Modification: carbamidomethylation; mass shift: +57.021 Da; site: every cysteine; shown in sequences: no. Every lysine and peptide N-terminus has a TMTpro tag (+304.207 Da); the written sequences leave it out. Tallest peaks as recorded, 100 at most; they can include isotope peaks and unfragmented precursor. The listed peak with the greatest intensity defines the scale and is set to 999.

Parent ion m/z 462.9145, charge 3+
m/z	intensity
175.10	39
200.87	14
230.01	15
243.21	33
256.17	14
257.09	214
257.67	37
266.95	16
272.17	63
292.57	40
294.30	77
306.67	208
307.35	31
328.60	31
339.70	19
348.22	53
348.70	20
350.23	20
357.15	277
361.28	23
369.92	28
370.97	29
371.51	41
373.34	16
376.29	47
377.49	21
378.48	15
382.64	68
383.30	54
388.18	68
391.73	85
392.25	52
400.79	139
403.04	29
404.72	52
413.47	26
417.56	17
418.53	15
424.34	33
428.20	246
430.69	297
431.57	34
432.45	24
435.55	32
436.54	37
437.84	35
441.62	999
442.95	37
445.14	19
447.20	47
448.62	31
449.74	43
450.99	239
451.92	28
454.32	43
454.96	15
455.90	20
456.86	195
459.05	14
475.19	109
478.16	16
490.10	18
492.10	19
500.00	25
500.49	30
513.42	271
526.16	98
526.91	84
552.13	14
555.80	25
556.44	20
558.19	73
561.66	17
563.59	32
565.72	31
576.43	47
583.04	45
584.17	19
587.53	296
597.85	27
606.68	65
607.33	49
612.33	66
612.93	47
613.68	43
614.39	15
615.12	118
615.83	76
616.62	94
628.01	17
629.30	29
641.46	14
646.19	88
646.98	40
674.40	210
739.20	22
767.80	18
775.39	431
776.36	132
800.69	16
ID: AHVTSPEADR
ID confidence: very high, 99%
Modified residues: only the fixed ones
Chemical formula: C52[13C]7H96N16[15N]2O20
Monoisotopic mass: 1385.7224 Da
Precursor error: -0.5 ppm
Explained intensity: 32%
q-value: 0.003
Species: Mus musculus
Observed mass: 1385.722 Da
Annotation:
y1	175.10
b2^2	257.09
b3^2	306.67
b4^2	357.15
y3	361.28
b1	376.29
b5-18^2	391.73
b5^2	400.79
b2	513.42
y5	587.53
y6	674.40
y7	775.39
y7 isotope	776.36

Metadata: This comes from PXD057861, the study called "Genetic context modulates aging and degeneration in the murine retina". Origin (species): Mus musculus. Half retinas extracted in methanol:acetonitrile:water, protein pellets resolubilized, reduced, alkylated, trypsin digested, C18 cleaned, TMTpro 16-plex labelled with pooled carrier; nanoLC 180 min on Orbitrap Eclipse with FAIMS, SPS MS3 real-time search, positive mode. Proteolysis was carried out with trypsin. Mass spectrometer Orbitrap Eclipse, fragmentation CID. Fragment masses are of low resolution, good to about 0.5 m/z.